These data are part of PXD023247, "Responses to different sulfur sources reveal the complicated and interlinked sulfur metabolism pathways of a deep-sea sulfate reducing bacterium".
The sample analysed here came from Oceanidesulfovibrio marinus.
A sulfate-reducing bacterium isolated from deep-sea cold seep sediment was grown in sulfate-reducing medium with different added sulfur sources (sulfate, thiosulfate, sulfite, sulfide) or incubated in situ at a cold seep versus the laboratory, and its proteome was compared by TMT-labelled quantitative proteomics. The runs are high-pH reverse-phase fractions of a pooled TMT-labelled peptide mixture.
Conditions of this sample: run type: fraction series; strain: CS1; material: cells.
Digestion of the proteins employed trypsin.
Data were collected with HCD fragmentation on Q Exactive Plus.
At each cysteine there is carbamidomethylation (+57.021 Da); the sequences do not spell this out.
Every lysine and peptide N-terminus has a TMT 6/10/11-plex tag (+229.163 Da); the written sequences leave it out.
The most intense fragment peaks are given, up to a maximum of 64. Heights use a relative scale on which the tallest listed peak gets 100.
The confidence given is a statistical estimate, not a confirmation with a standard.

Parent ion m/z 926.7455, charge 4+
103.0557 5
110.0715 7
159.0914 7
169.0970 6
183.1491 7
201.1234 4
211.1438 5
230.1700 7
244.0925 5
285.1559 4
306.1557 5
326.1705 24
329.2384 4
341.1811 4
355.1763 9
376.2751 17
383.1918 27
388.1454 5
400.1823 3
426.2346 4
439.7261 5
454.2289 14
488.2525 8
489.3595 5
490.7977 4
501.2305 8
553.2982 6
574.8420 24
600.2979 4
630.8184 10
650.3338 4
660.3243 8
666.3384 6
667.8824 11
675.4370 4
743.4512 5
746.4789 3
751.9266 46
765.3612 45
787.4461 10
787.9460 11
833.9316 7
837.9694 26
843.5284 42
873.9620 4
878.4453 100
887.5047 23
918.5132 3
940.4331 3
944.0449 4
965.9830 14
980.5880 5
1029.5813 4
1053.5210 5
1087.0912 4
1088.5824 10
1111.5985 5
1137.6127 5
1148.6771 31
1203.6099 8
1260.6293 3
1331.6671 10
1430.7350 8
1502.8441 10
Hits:
1. GEYADIPIDGAVTDGNLVTAPAWPAHPAWLK, probability 99%
Mods: only the fixed ones
Elemental formula: C166[13C]8H261N39[15N]2O48
Precursor mass error: +2.1 ppm
Bond coverage: 23 of 30
Observed mass: 3702.953 Da
Order taken from the database: G1-A4, P7-I8, G15-N16, P21-A22, P24-A25
Peak labels:
  376.2751 y1
  489.3595 y2
  675.4370 y3
  746.4789 y4
  843.5284 y5
  980.5880 y6
  490.7977 y6^2
  1148.6771 y8
  574.8420 y8^2
  667.8824 y9^2
  1502.8441 y11
  751.9266 y11^2
  787.4461 y12^2
  837.9694 y13^2
  887.5047 y14^2
  944.0449 y15^2
  1029.5813 y17^2
  1087.0912 y18^2
  1137.6127 y19^2
  650.3338 b4
  765.3612 b5
  878.4453 b6
  1088.5824 b8
  1203.6099 b9
  1260.6293 b10
  1331.6671 b11
  1430.7350 b12
  169.0970 internal AP
  183.1491 internal IP-CO
  201.1234 internal VT
  211.1438 internal IP
  244.0925 internal DGA
  285.1559 internal GNL
  306.1557 internal PAH
  326.1705 internal DIP
  341.1811 internal TAPA
  355.1763 internal PAW
  383.1918 internal PIDG
  388.1454 internal TDGN
  400.1823 internal DGNL
  454.2289 internal PIDGA
  553.2982 internal PIDGAV
  660.3243 internal PAWPAH
  110.0715 immonium H
  159.0914 immonium W
  230.1700 tag ion
  787.9460 y12^2 M+1